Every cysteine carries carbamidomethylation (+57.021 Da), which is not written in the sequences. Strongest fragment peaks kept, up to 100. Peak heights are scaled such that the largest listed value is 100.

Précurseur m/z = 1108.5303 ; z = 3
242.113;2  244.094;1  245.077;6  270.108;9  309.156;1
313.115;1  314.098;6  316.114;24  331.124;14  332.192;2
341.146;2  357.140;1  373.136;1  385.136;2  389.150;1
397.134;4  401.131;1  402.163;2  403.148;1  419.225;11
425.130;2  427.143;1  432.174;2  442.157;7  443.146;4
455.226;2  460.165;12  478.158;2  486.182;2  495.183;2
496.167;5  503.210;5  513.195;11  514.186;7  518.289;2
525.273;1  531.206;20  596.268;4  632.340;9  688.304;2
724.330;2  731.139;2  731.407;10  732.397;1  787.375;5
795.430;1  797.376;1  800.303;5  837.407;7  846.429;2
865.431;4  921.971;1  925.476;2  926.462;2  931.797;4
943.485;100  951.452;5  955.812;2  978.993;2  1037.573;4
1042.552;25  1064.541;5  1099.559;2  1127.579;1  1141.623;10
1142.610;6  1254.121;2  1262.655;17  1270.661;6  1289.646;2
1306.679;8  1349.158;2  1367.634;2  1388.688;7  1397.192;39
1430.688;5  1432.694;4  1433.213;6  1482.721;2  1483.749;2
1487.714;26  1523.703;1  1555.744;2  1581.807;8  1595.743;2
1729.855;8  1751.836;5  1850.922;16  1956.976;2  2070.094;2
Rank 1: SQDEAPGDPTQQLNLK(+114.04)GCEVVPDVNVSGQK
Posterior probability: 99%
Molecular formula: C137H223N41O53S
Calculated monoisotopic mass: 3322.5736 Da
Mass error: -1.4 ppm
Share of listed intensity explained: 75%
Bonds covered: 20 of 29
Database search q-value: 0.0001
Source protein: Fermitin family homolog 3 (Fermt3, Q8K1B8)
Protein positions: 386-415
Measured neutral mass: 3322.569 Da
Peak identities: 244.094 (int(QD)), 245.077 (int(DE)), 270.108 (int(PGD)), 313.115 (b3-H2O), 314.098 (b3-NH3), 316.114 (int(DEA)), 331.124 (b3), 332.192 (y3), 341.146 (int(APGD)), 373.136 (int(QDE)), 389.150 (int(CEV)), 419.225 (y4), 432.174 (a4), 442.157 (b4-H2O), 443.146 (b4-NH3), 455.226 (int(PTQQ)), 460.165 (b4), 503.210 (a5), 513.195 (b5-H2O), 518.289 (y5), 531.206 (b5), 596.268 (int(PGDPTQ)), 632.340 (y6), 731.407 (y7), 800.303 (b8), 846.429 (y8), 865.431 (y15²⁺), 921.971 (y16²⁺), 925.476 (y9-H2O), 926.462 (y9-NH3), 943.485 (y9), 978.993 (y17²⁺), 1042.552 (y10), 1099.559 (y19²⁺), 1141.623 (y11), 1254.121 (y22-NH3²⁺), 1262.655 (y22²⁺), 1270.661 (y12), 1388.688 (y25-NH3²⁺), 1397.192 (y25²⁺), 1430.688 (y13), 1432.694 (y26²⁺), 1487.714 (y14), 1729.855 (y15), 1956.976 (y17)

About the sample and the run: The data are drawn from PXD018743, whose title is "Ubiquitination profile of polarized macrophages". The material is from Mus musculus. The sample: material: macrophages; treatment: interleukin-4; extract: K-ε-GG ubiquitin remnant peptide enrichment. Protein cleavage by trypsin. Run on Q Exactive, fragmented with HCD.